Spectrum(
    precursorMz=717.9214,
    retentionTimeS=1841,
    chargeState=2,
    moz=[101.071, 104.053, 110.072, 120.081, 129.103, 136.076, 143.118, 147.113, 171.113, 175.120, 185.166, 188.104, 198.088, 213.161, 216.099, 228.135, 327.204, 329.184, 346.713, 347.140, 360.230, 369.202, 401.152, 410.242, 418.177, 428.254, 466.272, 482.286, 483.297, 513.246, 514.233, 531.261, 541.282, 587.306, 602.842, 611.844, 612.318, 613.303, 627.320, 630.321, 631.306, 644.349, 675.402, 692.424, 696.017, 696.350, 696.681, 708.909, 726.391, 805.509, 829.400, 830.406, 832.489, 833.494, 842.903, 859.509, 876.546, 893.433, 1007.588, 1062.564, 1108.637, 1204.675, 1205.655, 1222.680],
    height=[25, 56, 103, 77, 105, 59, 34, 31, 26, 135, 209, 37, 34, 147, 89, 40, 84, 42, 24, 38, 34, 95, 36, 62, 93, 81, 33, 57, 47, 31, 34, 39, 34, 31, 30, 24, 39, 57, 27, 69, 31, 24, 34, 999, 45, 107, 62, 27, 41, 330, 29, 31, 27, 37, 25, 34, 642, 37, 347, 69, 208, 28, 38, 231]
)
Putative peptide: VLNTMALPIIGHR [confident, 99%]
Formula: C64H111N19O16S
Calculated monoisotopic mass: 1433.8177 Da
From protein: Aspartate aminotransferase (aspC, Q6M080)
Measured neutral mass: 1433.828 Da
Fragment assignments: 175.120 y1, 369.202 y3, 482.286 y4, 692.424 y6, 346.713 y6 2+, 805.509 y7, 876.546 y8, 1007.588 y9, 1108.637 y10, 1222.680 y11, 611.844 y11 2+, 213.161 b2, 327.204 b3, 428.254 b4, 675.402 y6-NH3, 1204.675 y11-H2O, 1205.655 y11-NH3, 602.842 y11-H2O 2+, 410.242 b4-H2O, 541.282 b5-H2O, 612.318 b6-H2O, 613.303 b6-NH3, 726.391 b7-NH3, 185.166 a2, 708.909 parent-H2O 2+, 143.118 internal IG-CO, 171.113 internal IG, 188.104 internal NT-CO, 198.088 internal NT-H2O, 216.099 internal NT, 228.135 internal LN, 329.184 internal LNT, 347.140 internal NTM, 418.177 internal NTMA, 104.053 Imm-M, 110.072 Imm-H

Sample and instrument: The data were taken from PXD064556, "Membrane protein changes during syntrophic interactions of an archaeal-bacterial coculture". Species in the dataset: Nitratidesulfovibrio vulgaris str. Hildenborough and Methanococcus maripaludis S2. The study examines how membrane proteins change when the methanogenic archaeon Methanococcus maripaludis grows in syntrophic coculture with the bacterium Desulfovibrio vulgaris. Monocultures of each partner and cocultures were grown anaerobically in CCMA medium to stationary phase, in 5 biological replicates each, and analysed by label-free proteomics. Sample details: material: whole cells; medium: CCMA medium, anaerobic, 37 °C; time: stationary phase. Protein digestion was performed with trypsin. Run on Orbitrap Exploris 480, fragmented with HCD.